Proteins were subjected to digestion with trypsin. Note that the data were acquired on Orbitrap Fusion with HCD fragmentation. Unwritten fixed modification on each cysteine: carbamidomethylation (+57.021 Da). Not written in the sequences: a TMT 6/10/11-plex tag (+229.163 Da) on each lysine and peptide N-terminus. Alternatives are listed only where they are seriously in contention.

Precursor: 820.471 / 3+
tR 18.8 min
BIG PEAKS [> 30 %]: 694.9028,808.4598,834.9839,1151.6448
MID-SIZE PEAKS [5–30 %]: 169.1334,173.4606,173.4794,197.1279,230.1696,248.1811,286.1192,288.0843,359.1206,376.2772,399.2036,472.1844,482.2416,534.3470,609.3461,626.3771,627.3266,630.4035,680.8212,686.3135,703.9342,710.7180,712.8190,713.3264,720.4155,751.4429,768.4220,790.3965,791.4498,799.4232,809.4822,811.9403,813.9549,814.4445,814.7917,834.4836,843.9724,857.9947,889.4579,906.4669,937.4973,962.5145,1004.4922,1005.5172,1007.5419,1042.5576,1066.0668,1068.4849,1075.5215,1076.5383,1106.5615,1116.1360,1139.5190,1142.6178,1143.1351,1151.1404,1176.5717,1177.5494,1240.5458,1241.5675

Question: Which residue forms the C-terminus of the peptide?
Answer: Residue: lysine (K).

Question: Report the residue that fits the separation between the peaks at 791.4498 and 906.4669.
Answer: The residue mass of aspartate (D) is 115.0269, which matches the gap of 115.0171.

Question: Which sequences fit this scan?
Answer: {"KGEKEFFDQSEAK": "98%"}

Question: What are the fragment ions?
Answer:
m/z 230.1696: tag ion
m/z 376.2772: y1+
m/z 630.4035: b5++
m/z 703.9342: b6++
m/z 791.4498: y5+
m/z 814.7917: p-NH3+++
m/z 834.9839: b8++
m/z 843.9724: y10++
m/z 889.4579: y6-NH3+
m/z 906.4669: y6+
m/z 1042.5576: b12++

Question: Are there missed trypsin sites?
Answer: 2, located after K1 and K4.

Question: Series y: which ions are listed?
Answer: y1, y5, y6 and y10.

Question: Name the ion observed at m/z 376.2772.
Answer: The signal at m/z 376.2772 is annotated y1+: the last residue (K), charge 1+.